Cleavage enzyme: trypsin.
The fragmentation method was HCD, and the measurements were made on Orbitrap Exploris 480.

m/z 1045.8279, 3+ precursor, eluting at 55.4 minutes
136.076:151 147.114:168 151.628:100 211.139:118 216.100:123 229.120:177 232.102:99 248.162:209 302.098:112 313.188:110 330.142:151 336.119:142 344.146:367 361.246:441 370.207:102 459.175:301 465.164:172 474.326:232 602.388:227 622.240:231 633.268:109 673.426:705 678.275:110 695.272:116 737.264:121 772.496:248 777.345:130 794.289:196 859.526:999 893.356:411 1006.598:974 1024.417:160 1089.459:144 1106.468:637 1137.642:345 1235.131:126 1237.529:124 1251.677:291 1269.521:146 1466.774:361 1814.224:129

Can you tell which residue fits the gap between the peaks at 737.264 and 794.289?
Observed 57.025, residue mass 57.021, matched to glycine (G).

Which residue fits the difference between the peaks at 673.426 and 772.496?
That is a gap of 99.070, so it matches valine (V) (residue mass 99.068).

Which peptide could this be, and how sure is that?
DDLDYDGVNVYGDEVSQNMFSVAQILTK (99%)

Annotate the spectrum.
136.076 -> immonium Y, 147.114 -> y1, 216.100 -> internal-SQ, 229.120 -> internal-DL, 248.162 -> y2, 302.098 -> internal-GDE, 313.188 -> internal-VNV, 330.142 -> internal-SQN, 336.119 -> internal-YDG, 344.146 -> b3, 361.246 -> y3, 459.175 -> b4, 465.164 -> internal-YGDE, 474.326 -> y4, 602.388 -> y5, 622.240 -> b5, 673.426 -> y6, 737.264 -> b6, 772.496 -> y7, 794.289 -> b7, 859.526 -> y8, 893.356 -> b8, 1006.598 -> y9, 1106.468 -> b10, 1137.642 -> y10, 1251.677 -> y11, 1269.521 -> b11, 1466.774 -> y13

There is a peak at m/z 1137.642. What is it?
m/z 1137.642, ion y10, the last 10 residues (MFSVAQILTK), charge 1+.

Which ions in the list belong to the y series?
y1, y2, y3, y4, y5, y6, y7, y8, y9, y10, y11 and y13.